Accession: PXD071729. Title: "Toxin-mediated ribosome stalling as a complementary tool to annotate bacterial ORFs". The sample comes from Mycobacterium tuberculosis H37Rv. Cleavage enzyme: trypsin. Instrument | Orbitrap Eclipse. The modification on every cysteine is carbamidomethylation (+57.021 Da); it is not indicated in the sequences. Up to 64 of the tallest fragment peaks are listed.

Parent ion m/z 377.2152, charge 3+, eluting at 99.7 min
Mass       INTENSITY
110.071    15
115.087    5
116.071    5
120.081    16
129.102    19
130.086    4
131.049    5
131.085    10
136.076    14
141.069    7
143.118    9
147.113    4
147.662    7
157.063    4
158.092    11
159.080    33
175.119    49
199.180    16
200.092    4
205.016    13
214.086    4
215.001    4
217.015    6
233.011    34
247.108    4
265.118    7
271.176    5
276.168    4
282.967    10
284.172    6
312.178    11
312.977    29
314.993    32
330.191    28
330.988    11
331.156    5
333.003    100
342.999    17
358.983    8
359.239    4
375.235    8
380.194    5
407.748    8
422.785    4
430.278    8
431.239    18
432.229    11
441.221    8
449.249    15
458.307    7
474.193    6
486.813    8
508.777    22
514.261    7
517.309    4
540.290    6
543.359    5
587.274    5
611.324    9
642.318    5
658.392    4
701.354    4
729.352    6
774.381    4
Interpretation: ISDRDIAAIR
Probability correct: 99%
Other contenders: none
PTMs: none; Theoretical neutral mass: 1128.6251 Da; Mass error: -1.2 ppm; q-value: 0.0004; Protein: DNA primase (dnaG, P9WNW1); Protein positions: 5-14; Taxon: Mycobacterium tuberculosis; Order not fixed by the main ion series: S2-D3, A8-I9
Labelled peaks:
158.09: y1-NH3+
175.12: y1+
271.18: y2-NH3+
359.24: y3+
407.75: y7++
430.28: y4+
508.78: y9++
543.36: y5+
587.27: b5+
658.39: y6+